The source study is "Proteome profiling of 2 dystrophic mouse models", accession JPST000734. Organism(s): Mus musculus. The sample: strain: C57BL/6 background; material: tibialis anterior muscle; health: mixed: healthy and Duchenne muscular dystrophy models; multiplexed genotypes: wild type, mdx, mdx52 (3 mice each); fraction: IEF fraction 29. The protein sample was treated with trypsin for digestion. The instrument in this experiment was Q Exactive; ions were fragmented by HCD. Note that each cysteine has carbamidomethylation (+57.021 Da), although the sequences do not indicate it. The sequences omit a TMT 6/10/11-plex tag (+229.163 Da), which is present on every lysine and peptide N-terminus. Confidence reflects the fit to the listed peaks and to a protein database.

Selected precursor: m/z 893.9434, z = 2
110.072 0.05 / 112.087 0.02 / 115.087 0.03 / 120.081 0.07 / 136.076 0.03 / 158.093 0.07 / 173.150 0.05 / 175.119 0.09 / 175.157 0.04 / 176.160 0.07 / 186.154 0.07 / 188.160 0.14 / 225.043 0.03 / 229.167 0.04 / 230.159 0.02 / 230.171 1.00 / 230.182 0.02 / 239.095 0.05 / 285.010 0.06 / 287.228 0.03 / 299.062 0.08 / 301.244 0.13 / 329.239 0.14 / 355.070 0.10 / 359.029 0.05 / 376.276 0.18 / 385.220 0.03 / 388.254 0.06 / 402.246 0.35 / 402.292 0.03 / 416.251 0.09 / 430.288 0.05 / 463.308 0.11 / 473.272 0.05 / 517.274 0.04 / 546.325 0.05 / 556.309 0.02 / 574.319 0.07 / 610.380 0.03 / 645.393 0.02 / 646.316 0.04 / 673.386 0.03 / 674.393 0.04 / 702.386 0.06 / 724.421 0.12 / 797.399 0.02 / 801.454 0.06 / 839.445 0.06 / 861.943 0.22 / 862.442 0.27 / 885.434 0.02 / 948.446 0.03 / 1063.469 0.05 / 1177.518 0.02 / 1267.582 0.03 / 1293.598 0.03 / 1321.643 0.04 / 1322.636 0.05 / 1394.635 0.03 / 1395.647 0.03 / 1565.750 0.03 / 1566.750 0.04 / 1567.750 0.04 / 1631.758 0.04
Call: WGTVCDDNFSK
Estimated confidence: 99%
Alternative assignments: none found
Modifications: only the fixed ones
Elemental formula: C73[13C]8H121N17[15N]2O24S
Calculated monoisotopic mass: 1785.8762 Da
Error: -2.2 ppm
Intensity explained: 41%
Backbone bonds with an ion: 9 of 10
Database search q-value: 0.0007
Species: Mus musculus
Identified fragments:
- 230.171: whole tag
- 376.276: y(1)
- 724.421: y(4)
- 463.308: y(2)
- 416.251: b(1)
- 120.081: imm(F)
- 574.319: b(3)
- 839.445: y(5)
- 388.254: a(1)
- 1063.469: b(7)
- 546.325: a(3)
- 473.272: b(2)
- 948.446: b(6)
- 673.386: b(4)
- 610.380: y(3)
- 885.434: precursor-NH3++
- 645.393: a(4)
- 556.309: b(3)-H2O
- 1177.518: b(8)